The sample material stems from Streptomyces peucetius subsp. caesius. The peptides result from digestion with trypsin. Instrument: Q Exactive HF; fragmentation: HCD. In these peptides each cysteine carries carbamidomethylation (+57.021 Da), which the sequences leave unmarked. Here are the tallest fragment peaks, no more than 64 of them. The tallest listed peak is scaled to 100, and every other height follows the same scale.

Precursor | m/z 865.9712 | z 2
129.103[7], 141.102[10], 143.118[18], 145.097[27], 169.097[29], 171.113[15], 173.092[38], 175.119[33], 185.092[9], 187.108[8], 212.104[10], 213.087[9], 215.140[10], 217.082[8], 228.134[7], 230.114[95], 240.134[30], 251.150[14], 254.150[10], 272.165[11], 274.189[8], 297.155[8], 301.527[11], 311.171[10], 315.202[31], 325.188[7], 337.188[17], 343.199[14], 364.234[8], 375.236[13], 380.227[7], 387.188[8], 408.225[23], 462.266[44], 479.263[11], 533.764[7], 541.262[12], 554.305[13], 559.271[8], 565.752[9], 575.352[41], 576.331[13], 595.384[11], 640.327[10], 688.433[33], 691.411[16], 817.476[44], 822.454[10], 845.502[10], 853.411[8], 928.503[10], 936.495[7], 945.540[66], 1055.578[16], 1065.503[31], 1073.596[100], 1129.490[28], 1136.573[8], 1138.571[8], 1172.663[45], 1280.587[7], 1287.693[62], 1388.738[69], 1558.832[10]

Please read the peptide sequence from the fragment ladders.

Precursor (2+) at m/z 865.9712: neutral mass 1729.928 Da.

Here is the y series, read from the C-terminus and starting from water plus a proton (19.018):
y1 175.119: +156.101 = R
y2 274.189: +99.070 = V
y3 375.236: +101.047 = T
y4 462.266: +87.030 = S
y5 575.352: +113.086 = L/I
y6 688.433: +113.081 = L/I
y7 817.476: +129.043 = E
y8 945.540: +128.064 = Q
y9 1073.596: +128.056 = Q
y10 1172.663: +99.067 = V
y11 1287.693: +115.030 = D
y12 1388.738: +101.045 = T
y14 1558.832: +170.094 = a gap that may be A + V, or G + L/I (this step gives no order)
Between the last y ion and the whole peptide (MH+): 172.10 = a gap that may be A + T (this step gives no order)

b ladder from the N-terminus, baseline proton = 1.007:
b2 173.092: +172.085 = a gap that may be A + T (this step gives no order)
b3 230.114: +57.022 = G
b4 343.199: +113.085 = L/I
b6 559.271: +216.072 = a gap that may be D + T, or E + S (this step gives no order)

Partial sequence: {172.085}GLTDVQQELLSTVR. I and L are not distinguished.

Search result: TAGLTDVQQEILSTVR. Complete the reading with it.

TA accounts for the 172.085 gap (calc. 172.085).
The whole peptide comes to 1729.921 Da, against 1729.928 measured.

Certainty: very strong, 99%
Ion assignments:
- 1073.60: y9+
- 230.11: b3+
- 1388.74: y12+
- 945.54: y8+
- 1287.69: y11+
- 1172.66: y10+
- 817.48: y7+
- 462.27: y4+
- 575.35: y5+
- 173.09: b2+
- 688.43: y6+
- 175.12: y1+
- 315.20: a4+
- 145.10: a2+
- 143.12: internal-GL-CO
- 1055.58: y9-H2O+
- 171.11: internal-GL
- 343.20: b4+
- 375.24: y3+
- 541.26: b6-H2O+
- 640.33: b7-H2O+
- 1558.83: y14+
- 212.10: b3-H2O+
- 928.50: y8-NH3+
- 215.14: internal-LT
- 274.19: y2+
- 559.27: b6+
- 217.08: internal-TD
- 387.19: internal-GLTD
- 1138.57: b11-H2O+
- 325.19: b4-H2O+
- 228.13: internal-VQ
Likely also present: LHILDVMNEAIDVPDEM(ox)SPNAPR, 3+, precursor 864.76. Ions: b2+ 251.15, b3+ 364.23, y5+ 554.31, b6+ 691.41, b7+ 822.45, b8+ 936.50, y10+ 1129.49, b10+ 1136.57